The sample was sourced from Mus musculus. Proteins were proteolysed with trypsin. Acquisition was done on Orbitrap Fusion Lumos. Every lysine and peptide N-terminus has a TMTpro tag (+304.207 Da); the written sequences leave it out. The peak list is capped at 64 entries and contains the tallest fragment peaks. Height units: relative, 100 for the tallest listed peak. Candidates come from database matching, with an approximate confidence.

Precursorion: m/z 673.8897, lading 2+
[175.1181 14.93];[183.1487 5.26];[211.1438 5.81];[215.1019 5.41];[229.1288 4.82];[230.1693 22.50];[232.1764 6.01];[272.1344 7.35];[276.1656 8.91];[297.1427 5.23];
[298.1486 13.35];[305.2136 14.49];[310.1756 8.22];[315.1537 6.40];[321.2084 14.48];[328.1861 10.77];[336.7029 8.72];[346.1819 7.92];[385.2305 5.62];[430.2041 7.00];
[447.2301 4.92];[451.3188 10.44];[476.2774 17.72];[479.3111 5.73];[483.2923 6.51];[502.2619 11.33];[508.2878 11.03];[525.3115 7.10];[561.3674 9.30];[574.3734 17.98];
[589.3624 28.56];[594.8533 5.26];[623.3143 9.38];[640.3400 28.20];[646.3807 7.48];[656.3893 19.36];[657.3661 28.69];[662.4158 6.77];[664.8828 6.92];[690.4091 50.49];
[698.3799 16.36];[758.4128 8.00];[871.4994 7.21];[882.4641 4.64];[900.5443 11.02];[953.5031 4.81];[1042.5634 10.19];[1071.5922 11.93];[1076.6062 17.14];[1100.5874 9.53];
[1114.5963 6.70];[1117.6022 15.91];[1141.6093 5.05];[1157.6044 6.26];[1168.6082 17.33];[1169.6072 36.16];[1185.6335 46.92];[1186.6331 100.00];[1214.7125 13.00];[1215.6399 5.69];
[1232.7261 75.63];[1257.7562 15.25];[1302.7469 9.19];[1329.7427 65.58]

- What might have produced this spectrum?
  * GNLTPLTGRN | 0.99

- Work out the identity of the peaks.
  y2-NH3 = 272.1344 | tag ion = 305.2136 | y3 = 346.1819 | y4-NH3 = 430.2041 | y4 = 447.2301 | b2 = 476.2774 | int PLTGR = 525.3115 | a3 = 561.3674 | b3 = 589.3624 | y6-NH3 = 640.3400 | y6 = 657.3661 | a4 = 662.4158 | p-H2O^2+ = 664.8828 | b4 = 690.4091 | y7 = 758.4128 | y8 = 871.4994 | b6 = 900.5443 | b9 = 1214.7125

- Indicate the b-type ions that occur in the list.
  b2, b3, b4, b6 and b9.

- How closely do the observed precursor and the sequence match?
  Error in ppm: +0.7 (calculated m/z 673.8892).

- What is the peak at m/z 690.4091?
  m/z 690.4091, ion b4, the first 4 residues (GNLT), charge 1+.